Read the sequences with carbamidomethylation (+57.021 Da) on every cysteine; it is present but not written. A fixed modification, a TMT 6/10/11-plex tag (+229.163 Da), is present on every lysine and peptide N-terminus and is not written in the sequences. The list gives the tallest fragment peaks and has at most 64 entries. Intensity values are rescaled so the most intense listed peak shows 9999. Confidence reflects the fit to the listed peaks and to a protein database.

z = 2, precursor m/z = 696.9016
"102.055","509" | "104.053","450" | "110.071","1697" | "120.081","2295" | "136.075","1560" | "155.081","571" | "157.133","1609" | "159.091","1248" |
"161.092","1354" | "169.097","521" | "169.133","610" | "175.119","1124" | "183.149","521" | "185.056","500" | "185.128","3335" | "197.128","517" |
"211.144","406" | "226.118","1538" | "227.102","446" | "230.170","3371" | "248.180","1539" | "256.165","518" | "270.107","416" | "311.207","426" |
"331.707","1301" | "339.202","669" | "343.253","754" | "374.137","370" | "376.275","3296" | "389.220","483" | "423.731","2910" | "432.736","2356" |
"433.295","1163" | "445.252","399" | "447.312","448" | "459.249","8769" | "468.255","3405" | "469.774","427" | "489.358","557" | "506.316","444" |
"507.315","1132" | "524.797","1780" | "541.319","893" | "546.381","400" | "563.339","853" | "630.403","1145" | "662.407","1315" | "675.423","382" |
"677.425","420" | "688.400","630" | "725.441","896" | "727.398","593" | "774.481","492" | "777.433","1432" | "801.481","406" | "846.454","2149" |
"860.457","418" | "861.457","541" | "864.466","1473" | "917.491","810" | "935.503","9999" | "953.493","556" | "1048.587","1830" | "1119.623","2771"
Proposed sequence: LYGVDSALALAA
Confidence: 0.99
Modified residues: only the fixed ones | Chemical formula: C61[13C]4H106N13[15N]O19 | Precursor mass error: +1.7 ppm | Cleavages seen: 10 of 11 | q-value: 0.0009 | Cleavage: one end was not made by the enzyme
Fragment matches:
"102.055","509" ? | "104.053","450" ? | "110.071","1697" ? | "120.081","2295" ? | "136.075","1560" Y immonium | "155.081","571" ? | "157.133","1609" ? | "159.091","1248" ? |
"161.092","1354" y2 | "169.097","521" ? | "169.133","610" ? | "175.119","1124" ? | "183.149","521" ? | "185.056","500" ? | "185.128","3335" ? | "197.128","517" ? |
"211.144","406" ? | "226.118","1538" ? | "227.102","446" ? | "230.170","3371" cleaved tag | "248.180","1539" ? | "256.165","518" y3-H2O | "270.107","416" ? | "311.207","426" ? |
"331.707","1301" ? | "339.202","669" ? | "343.253","754" b1 | "374.137","370" ? | "376.275","3296" ? | "389.220","483" ? | "423.731","2910" ? | "432.736","2356" ? |
"433.295","1163" ? | "445.252","399" ? | "447.312","448" ? | "459.249","8769" ? | "468.255","3405" ? | "469.774","427" ? | "489.358","557" ? | "506.316","444" b2 |
"507.315","1132" ? | "524.797","1780" ? | "541.319","893" ? | "546.381","400" ? | "563.339","853" b3 | "630.403","1145" ? | "662.407","1315" b4 | "675.423","382" ? |
"677.425","420" ? | "688.400","630" ? | "725.441","896" ? | "727.398","593" ? | "774.481","492" ? | "777.433","1432" b5 | "801.481","406" ? | "846.454","2149" b6-H2O |
"860.457","418" ? | "861.457","541" ? | "864.466","1473" b6 | "917.491","810" b7-H2O | "935.503","9999" b7 | "953.493","556" ? | "1048.587","1830" b8 | "1119.623","2771" b9

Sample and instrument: This sample is of Oceanidesulfovibrio marinus origin. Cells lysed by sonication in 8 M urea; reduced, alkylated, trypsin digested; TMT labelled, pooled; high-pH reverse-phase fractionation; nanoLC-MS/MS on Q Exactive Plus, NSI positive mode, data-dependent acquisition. The sample: run type: fraction series; strain: CS1; material: cells. Digestion was done with trypsin. The fragmentation method was HCD, and the measurements were made on Q Exactive Plus.